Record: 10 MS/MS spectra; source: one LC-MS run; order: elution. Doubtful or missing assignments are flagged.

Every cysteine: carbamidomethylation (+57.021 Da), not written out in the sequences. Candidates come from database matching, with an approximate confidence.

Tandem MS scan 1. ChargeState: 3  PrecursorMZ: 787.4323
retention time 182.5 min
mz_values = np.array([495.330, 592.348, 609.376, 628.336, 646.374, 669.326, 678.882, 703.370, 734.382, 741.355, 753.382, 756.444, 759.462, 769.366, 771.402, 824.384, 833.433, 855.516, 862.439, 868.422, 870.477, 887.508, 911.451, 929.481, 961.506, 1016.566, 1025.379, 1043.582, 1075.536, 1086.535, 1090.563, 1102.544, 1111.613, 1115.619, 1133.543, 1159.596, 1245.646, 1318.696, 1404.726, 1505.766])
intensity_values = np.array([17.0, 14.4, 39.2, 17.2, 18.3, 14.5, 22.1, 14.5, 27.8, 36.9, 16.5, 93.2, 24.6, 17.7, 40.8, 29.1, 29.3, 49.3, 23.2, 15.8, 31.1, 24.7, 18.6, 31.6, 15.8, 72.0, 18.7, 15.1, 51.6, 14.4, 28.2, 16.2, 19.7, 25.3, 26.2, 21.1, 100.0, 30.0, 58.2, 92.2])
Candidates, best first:
* (+26)-KGVAINFVTSSDVEQLKEIEK (70%)
What each peak is: 495.330 = b5; 592.348 = b6-NH3; 609.376 = b6; 646.374 = y5; 753.382 = y13++; 756.444 = b7; 759.462 = y6; 855.516 = b8; 870.477 = y7-NH3; 887.508 = y7; 1016.566 = y8; 1043.582 = b10; 1115.619 = y9; 1245.646 = b12; 1404.726 = y12; 1505.766 = y13

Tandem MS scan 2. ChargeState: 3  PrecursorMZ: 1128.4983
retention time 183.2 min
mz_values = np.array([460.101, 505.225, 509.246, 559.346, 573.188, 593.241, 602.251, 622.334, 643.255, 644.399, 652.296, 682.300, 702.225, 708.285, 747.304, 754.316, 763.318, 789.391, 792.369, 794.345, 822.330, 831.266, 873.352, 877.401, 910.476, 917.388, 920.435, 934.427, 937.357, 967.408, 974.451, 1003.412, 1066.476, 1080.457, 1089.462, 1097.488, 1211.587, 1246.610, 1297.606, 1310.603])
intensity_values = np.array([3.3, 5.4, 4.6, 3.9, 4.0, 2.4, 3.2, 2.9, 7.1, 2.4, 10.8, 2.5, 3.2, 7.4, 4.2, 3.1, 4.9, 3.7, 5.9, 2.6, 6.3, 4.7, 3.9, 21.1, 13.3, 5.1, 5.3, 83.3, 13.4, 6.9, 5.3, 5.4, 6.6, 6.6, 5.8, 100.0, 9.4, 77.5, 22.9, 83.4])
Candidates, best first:
* VIPGFMM(ox)QGGDFTNGDGTGGESIYGPQFNDEK via the M+2 peak (35%)
* VIPGFM(ox)MQGGDFTNGDGTGGESIYGPQFNDEK via the M+2 peak (30%)
* VIPGFM(ox)MQGGDFTN(deam)GDGTGGESIYGPQFNDEK via the M+1 peak (15%)
* VIP(ox)GFMMQGGDFTNGDGTGGESIYGPQFNDEK via the M+2 peak (5%)
What each peak is (top candidate): 505.225 = y4; 652.296 = y5; 708.285 = int. PGFMM(ox)Q; 763.318 = y6-NH3; 792.369 = b7; 877.401 = y7; 920.435 = b8; 934.427 = y8; 1080.457 = y9-NH3; 1097.488 = y9; 1297.606 = y11

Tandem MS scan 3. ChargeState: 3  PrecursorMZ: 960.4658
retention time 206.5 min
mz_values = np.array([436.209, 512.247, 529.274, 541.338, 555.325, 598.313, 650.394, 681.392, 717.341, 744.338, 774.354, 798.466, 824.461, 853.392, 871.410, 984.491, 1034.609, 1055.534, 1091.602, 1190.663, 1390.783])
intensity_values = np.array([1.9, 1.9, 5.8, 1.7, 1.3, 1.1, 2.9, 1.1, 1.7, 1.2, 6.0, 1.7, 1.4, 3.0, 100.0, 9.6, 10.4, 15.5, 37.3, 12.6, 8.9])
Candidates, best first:
* ADKLISAVENETYDCIAIPGGMPGAER via the M+2 peak (75%)
* ADKLISAVEN(deam)ETYDCIAIPGGMPGAER via the M+1 peak (15%)
Deamidation and a 13C precursor both add about 1 Da.
Protein match: DJ-1 family protein (BN1205_031580, B9PZH8)
What each peak is (top candidate): 436.209 = y9++; 512.247 = y5-NH3; 529.274 = y5; 541.338 = b5; 681.392 = b7-H2O; 717.341 = y7; 774.354 = y8; 798.466 = b8; 853.392 = y9-H2O; 871.410 = y9; 984.491 = y10; 1055.534 = y11

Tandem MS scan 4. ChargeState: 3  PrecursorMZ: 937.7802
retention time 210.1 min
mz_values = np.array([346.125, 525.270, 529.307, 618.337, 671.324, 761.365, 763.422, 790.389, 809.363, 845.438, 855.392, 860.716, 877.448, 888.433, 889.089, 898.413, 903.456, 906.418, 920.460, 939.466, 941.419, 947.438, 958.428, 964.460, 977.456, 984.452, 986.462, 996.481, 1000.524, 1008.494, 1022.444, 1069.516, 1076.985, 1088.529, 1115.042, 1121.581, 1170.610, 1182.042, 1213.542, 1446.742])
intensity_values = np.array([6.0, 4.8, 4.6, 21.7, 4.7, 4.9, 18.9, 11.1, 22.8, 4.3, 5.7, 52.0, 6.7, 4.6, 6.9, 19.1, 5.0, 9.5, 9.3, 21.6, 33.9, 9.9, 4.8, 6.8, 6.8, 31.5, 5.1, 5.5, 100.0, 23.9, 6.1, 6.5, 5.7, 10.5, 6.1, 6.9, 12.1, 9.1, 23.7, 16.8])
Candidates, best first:
* TEDMPFNEEGITPDLIMNPHAVPSR via the M+1 peak (85%)
Formula: C121H188N32O41S2; Matched intensity: 15%; Protein match: DNA-directed RNA polymerase subunit beta (BN1205_076350, B9PL56)
What each peak is: 346.125 = b3; 529.307 = y5; 763.422 = y7; 877.448 = y8; 1008.494 = y9; 1121.581 = y10; 1446.742 = y13

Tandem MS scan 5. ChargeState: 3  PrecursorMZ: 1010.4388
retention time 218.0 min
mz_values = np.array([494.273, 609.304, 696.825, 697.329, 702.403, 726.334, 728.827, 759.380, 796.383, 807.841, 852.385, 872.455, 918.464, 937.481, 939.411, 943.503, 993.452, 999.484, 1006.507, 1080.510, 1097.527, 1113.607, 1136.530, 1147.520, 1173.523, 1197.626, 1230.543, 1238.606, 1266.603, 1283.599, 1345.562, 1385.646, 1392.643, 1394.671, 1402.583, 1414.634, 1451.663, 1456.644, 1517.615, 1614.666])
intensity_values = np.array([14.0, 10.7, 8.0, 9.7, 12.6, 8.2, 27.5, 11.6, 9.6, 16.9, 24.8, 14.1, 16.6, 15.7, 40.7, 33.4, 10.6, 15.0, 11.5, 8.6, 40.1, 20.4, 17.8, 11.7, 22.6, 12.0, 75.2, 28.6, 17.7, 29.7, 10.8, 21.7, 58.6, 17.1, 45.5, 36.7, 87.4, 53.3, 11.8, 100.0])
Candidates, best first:
* GHFGPLNTLCWMPDGN(deam)GYASGGEDGYVR via the M+1 peak (90%)
Formula: C132H186N36O43S2; Matched intensity: 49%; Protein match: Eukaryotic translation initiation factor 3 subunit I (BN1205_083580, B9PTM0)
What each peak is: 494.273 = y4; 609.304 = b6; 807.841 = y16++; 852.385 = y8; 937.481 = b9; 939.411 = y9; 1080.510 = b10-NH3; 1097.527 = b10; 1173.523 = y11; 1230.543 = y12; 1283.599 = b11; 1345.562 = y13; 1402.583 = y14; 1414.634 = b12; 1517.615 = y15; 1614.666 = y16

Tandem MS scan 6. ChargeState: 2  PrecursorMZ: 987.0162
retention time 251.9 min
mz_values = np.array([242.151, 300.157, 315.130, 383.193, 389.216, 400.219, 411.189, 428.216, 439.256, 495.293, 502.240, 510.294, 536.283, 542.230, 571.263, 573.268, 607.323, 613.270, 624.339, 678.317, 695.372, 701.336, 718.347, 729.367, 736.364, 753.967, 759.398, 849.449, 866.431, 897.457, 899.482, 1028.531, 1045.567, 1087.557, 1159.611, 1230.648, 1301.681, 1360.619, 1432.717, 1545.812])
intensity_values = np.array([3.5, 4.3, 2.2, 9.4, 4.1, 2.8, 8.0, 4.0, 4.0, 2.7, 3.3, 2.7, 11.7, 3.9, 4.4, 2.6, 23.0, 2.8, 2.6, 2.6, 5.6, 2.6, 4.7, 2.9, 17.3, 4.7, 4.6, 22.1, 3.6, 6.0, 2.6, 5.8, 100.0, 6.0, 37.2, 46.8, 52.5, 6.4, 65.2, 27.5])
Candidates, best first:
* IQN(deam)AIMAANPVLEAFGNAK (85%)
Formula: C87H141N23O27S; Matched intensity: 86%; Protein match: Myosin-A (O00934)
What each peak is: 242.151 = b2; 300.157 = int. N(deam)AI; 315.130 = int. QN(deam)A; 389.216 = y4; 400.219 = a4; 411.189 = b4-NH3; 428.216 = b4; 439.256 = int. PVLE; 510.294 = int. PVLEA; 536.283 = y5; 607.323 = y6; 718.347 = y7-H2O; 736.364 = y7; 849.449 = y8; 866.431 = y17++; 1028.531 = y10-NH3; 1045.567 = y10; 1159.611 = y11; 1230.648 = y12; 1301.681 = y13; 1432.717 = y14; 1545.812 = y15

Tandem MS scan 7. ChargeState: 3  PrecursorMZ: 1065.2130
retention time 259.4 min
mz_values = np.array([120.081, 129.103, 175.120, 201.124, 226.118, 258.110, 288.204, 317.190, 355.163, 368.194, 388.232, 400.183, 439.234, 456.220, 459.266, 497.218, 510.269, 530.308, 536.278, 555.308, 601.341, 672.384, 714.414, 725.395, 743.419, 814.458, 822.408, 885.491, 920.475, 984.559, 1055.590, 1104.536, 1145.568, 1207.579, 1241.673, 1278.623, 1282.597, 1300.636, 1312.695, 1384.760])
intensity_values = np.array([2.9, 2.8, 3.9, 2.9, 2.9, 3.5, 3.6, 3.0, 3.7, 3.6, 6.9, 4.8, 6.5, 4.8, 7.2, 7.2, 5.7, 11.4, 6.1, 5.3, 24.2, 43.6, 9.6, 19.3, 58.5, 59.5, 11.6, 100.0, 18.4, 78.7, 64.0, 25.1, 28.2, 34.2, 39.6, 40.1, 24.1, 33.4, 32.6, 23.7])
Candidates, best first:
* ASMGPAPSTALGSTAPVGNAAAADAAVAAAAAAAAAAR via the M+1 peak (85%)
Formula: C133H222N42O47S; Matched intensity: 72%; Protein match: Forkhead-associated-domain containing protein (A0A0S2SU59)
What each peak is: 175.120 = y1; 226.118 = int. GPA; 258.110 = int. AAD; 317.190 = y3; 368.194 = int. PVGN; 388.232 = y4; 439.234 = int. PVGNA; 459.266 = y5; 497.218 = b6-H2O; 510.269 = int. PVGNAA; 530.308 = y6; 555.308 = y14-NH3++; 601.341 = y7; 672.384 = y8; 743.419 = y9; 814.458 = y10; 885.491 = y11; 984.559 = y12; 1055.590 = y13; 1241.673 = y15; 1282.597 = b15-H2O; 1300.636 = b15; 1312.695 = y16

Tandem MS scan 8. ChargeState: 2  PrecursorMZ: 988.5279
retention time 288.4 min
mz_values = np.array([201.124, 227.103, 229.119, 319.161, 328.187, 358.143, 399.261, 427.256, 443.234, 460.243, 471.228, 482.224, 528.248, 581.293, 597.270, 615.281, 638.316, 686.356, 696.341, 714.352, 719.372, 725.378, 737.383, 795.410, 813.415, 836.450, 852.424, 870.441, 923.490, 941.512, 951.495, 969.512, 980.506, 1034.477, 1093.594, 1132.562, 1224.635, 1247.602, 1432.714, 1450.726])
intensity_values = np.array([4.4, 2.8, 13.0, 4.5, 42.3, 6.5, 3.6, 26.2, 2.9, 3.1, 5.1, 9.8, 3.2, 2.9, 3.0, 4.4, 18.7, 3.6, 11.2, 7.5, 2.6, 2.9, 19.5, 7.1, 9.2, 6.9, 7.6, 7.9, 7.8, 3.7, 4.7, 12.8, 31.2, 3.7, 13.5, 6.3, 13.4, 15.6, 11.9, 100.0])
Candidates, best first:
* DLVVVPEMIGSVVGVYN(deam)GK (95%)
Formula: C89H146N20O28S; Matched intensity: 75%; Protein match: 40S ribosomal protein S15, putative (BN1205_034990, B9PSN8)
What each peak is: 201.124 = a2; 227.103 = int. PE; 229.119 = b2; 319.161 = y3; 328.187 = b3; 358.143 = int. PEM; 399.261 = a4; 427.256 = b4; 471.228 = int. PEMI; 482.224 = y4; 528.248 = int. PEMIG; 581.293 = y5; 615.281 = int. PEMIGS; 638.316 = y6; 737.383 = y7; 836.450 = y8; 923.490 = y9; 980.506 = y10; 1093.594 = y11; 1224.635 = y12; 1432.714 = y14-H2O; 1450.726 = y14

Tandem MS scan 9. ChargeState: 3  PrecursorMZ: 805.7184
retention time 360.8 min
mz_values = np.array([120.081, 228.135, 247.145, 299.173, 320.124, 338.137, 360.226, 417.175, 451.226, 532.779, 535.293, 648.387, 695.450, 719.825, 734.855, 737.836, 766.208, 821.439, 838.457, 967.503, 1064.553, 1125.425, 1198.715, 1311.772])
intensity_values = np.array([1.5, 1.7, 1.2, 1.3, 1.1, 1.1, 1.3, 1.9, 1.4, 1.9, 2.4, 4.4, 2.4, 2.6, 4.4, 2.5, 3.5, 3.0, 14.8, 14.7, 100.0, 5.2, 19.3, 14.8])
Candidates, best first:
* VFIMDDCEDLIPEW(kyn)LNFVR (40%)
What each peak is: 120.081 = imm(F); 228.135 = int. LN; 247.145 = b2; 320.124 = int. EW(kyn); 360.226 = b3; 417.175 = int. PEW(kyn); 532.779 = y8++; 535.293 = y4; 648.387 = y5; 821.439 = y6-NH3; 838.457 = y6; 967.503 = y7; 1064.553 = y8; 1125.425 = b9

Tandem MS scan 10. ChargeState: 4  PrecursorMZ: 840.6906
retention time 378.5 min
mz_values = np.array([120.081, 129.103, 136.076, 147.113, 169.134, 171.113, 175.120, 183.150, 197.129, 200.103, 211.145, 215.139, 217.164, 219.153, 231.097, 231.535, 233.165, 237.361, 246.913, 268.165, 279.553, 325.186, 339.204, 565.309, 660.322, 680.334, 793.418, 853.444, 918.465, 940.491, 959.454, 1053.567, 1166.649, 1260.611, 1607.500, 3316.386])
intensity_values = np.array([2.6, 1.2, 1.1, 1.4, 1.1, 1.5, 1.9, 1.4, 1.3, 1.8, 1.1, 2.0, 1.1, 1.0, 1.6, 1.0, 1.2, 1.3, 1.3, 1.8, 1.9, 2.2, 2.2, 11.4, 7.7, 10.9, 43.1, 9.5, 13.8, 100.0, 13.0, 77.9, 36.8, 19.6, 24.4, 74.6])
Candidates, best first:
* VALTALSVAEYFRDEQGQDVLLFIDNIYR via the M+1 peak (85%)
Formula: C153H236N38O47; Matched intensity: 61%; Protein match: ATP synthase subunit beta (BN1205_072870, A0A0F7UVN4)
What each peak is: 120.081 = imm(F); 136.076 = imm(Y); 171.113 = b2; 175.120 = y1; 197.129 = int. LT-H2O; 215.139 = int. LT; 565.309 = y4; 680.334 = y5; 793.418 = y6; 940.491 = y7; 1053.567 = y8; 1166.649 = y9

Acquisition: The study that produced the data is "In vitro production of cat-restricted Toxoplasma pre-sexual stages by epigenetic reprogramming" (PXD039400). The study covers Homo sapiens and Toxoplasma gondii RH. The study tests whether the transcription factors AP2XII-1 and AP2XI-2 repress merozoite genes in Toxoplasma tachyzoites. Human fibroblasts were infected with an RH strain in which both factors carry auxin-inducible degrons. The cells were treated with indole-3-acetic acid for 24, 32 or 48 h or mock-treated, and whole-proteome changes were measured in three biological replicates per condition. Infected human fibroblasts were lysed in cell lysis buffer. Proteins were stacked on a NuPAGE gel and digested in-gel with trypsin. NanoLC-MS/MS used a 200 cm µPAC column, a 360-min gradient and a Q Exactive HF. Recorded for this sample: strain: RH AP2XII-1 mAID / AP2XI-2 mAID; material: infected human foreskin fibroblast cells; genotype: AP2XII-1 and AP2XI-2 conditional double knockdown (auxin-inducible degron); treatment: indole-3-acetic acid (AP2 depletion); time: 48 h; medium: DMEM with 10% fetal bovine serum. Peptides were produced with trypsin as the protease. Instrument = Q Exactive HF.